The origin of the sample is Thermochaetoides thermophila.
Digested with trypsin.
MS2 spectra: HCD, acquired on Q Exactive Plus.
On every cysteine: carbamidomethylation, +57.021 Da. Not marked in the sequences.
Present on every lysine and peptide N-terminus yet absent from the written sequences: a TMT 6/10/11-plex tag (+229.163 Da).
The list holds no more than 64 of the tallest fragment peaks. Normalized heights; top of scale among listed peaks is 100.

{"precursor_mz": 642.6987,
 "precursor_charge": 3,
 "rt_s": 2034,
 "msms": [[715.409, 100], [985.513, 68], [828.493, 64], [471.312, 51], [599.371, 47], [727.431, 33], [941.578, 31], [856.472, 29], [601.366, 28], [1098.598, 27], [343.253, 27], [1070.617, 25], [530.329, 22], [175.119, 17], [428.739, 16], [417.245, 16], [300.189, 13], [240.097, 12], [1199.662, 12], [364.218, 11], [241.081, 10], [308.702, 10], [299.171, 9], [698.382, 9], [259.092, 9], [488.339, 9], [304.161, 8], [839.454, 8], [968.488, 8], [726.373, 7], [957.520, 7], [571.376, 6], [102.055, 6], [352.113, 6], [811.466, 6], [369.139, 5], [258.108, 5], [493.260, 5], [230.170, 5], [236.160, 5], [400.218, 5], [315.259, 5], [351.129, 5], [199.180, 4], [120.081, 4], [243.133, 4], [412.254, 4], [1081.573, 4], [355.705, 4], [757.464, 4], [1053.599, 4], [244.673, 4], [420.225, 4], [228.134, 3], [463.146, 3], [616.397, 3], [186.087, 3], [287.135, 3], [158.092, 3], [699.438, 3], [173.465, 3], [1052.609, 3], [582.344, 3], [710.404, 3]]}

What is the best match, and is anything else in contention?
IQQQEELINALLER [0.99]

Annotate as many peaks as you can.
102.06	imm. E
158.09	y1-NH3
175.12	y1
186.09	internal-NA
228.13	internal-IN
230.17	cleaved tag
240.10	internal-QE-H2O
241.08	internal-EE-H2O
243.13	internal-EL
258.11	internal-QE
259.09	internal-EE
287.14	y2-NH3
299.17	internal-INA
304.16	y2
315.26	a1
343.25	b1
400.22	y3-NH3
412.25	internal-LINA
417.25	y3
471.31	b2
530.33	y4
571.38	a3
582.34	b3-NH3
599.37	b3
601.37	y5
698.38	y6-NH3
699.44	a4
710.40	b4-NH3
715.41	y6
727.43	b4
811.47	y7-NH3
828.49	y7
856.47	b5
941.58	y8
957.52	a6
968.49	b6-NH3
985.51	b6
1052.61	y9-H2O
1053.60	y9-NH3
1070.62	y9
1081.57	b7-NH3
1098.60	b7
1199.66	y10

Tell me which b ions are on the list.
b1, b2, b3, b4, b5, b6 and b7.